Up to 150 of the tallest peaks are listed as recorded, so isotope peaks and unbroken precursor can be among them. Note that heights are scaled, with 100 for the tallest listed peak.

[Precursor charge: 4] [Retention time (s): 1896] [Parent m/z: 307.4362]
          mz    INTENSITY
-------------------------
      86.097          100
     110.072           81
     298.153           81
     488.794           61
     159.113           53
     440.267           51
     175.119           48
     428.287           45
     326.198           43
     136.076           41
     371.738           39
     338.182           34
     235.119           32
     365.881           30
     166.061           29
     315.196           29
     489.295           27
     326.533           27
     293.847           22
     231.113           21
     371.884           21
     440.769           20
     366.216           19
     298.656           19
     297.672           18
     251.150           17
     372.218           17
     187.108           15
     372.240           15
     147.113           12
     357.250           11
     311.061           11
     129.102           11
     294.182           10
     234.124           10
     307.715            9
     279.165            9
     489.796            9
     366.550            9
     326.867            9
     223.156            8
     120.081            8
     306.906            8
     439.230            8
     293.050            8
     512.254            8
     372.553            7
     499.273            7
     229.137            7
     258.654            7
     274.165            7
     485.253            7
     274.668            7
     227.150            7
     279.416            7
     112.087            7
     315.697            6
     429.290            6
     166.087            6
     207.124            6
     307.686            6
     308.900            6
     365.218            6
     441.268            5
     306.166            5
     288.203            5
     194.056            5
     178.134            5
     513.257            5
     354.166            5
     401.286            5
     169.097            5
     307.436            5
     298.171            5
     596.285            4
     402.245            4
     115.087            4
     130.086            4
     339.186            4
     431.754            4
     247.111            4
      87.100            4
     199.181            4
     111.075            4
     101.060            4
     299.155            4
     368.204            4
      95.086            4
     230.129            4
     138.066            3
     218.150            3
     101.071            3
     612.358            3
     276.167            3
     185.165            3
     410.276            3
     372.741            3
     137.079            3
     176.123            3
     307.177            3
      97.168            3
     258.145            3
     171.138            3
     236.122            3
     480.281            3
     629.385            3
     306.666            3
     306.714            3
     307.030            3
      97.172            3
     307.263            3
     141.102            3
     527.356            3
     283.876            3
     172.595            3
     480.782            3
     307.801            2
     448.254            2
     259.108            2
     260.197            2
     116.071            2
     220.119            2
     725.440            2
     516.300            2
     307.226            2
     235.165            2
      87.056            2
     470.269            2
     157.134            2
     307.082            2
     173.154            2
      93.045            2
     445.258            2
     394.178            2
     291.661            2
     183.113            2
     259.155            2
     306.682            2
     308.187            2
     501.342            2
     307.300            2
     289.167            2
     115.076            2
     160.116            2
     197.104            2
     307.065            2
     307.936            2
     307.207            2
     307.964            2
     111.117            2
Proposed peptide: IHPHLIGQRR - confident, 99%
PTMs: none
Bond coverage: 7 of 9
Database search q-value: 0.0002
From protein: Drosophila dodeca-satellite protein 1 (Dp1, Q9U982)
Residues: 1157-1166
Species: Drosophila melanogaster
Measured neutral mass: 1225.716 Da
Order taken from the database: G7-R9
Labelled peaks: L/I immonium = 86.097; H immonium = 110.072; y(8)++ = 488.794; y(7)++ = 440.267; y(1) = 175.119; y(8)+++ = 326.198; y(6)++ = 371.738; internal HP = 235.119; y(5)++ = 315.196; y(8)++ 13C = 489.295; y(8)+++ 13C = 326.533; y(7)+++ = 293.847; y(9)+++ = 371.884; y(7)++ 13C = 440.769; b(2) = 251.150; y(9)+++ 13C = 372.218; y(6)++ 13C = 372.240; y(7)+++ 13C = 294.182; y(9)++++ = 279.165; y(8)++ 13C2 = 489.796; y(8)+++ 13C2 = 326.867; a(2) = 223.156; y(9)+++ 13C2 = 372.553; y(4)-NH3 = 499.273; y(4)++ = 258.654; y(9)++++ 13C = 279.416; R-NH3 immonium = 112.087; y(5)++ 13C = 315.697; internal HP-CO = 207.124; parent++++ 13C = 307.686; y(3)-H2O = 441.268; parent++++ = 307.436; y(7)-NH3++ = 431.754; L/I immonium 13C = 87.100; H immonium 13C = 111.075; Q immonium = 101.071; y(5)-NH3 = 612.358; y(6)++ 13C2 = 372.741; y(1) 13C = 176.123; internal HP 13C = 236.122; y(8)-NH3++ = 480.281; y(5) = 629.385; y(8)-NH3++ 13C = 480.782; y(6)-NH3 = 725.440; y(4) = 516.300; y(4)++ 13C = 259.155; parent++++ 13C3 = 308.187; parent++++ 13C2 = 307.936

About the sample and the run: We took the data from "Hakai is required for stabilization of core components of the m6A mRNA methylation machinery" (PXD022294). Derived from Drosophila melanogaster. Experimental condition: strain: S2R+; material: cells; genotype: control knockdown (lacZ dsRNA). The peptides result from digestion with trypsin. Mass spectrometer Q Exactive Plus, fragmentation HCD.